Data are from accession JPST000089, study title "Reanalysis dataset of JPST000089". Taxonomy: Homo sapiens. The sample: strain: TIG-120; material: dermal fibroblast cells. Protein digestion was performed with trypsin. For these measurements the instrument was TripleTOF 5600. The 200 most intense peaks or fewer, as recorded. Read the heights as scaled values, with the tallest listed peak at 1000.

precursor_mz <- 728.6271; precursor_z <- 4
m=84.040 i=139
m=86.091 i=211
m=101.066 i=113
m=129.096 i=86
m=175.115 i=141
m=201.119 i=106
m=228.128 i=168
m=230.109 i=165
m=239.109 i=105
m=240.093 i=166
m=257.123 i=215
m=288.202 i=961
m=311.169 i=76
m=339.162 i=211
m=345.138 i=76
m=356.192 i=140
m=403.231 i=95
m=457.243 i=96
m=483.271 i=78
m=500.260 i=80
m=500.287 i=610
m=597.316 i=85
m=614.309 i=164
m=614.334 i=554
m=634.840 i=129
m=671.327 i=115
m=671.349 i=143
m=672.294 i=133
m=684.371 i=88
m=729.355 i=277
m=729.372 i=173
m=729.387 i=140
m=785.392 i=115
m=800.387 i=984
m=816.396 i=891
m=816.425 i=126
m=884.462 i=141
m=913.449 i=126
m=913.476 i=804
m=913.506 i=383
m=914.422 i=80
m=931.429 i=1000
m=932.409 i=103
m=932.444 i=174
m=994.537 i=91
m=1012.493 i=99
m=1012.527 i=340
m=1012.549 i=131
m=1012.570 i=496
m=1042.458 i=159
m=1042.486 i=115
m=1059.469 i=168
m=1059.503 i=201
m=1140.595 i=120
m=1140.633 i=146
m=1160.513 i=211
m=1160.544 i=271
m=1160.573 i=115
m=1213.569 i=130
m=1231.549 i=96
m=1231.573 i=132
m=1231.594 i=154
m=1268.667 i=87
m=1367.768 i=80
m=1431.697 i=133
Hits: {"KPSETQELVQQVLSLATQDSDNPDLR": 0.99}
PTMs: none; Formula: C122H203N35O47; Calculated mass: 2910.4571 Da; Precursor mass error: +7.6 ppm; Explained intensity: 56%; Backbone bonds with an ion: 17 of 25; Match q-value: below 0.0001; Source protein: AP-2 complex subunit beta (AP2B1, P63010); Protein positions: 495-520; Protein's organism: Homo sapiens; Neutral mass: 2910.479 Da
Matched peaks: y8 (931.429); b7 (800.387); y2 (288.202); y7 (816.396); b8 (913.476); y4 (500.287); y5 (614.334); b9 (1012.527); y10 (1160.513); y9 (1059.469); y9-NH3 (1042.458); PSETQE internal (672.294); y13 (1431.697); y11-H2O (1213.569); b11++ (634.840); b10 (1140.595); b6 (671.327); y11 (1231.549); b8++ (457.243); y3 (403.231); b9-H2O (994.537); b12++ (684.371); b11 (1268.667); y5-NH3 (597.316)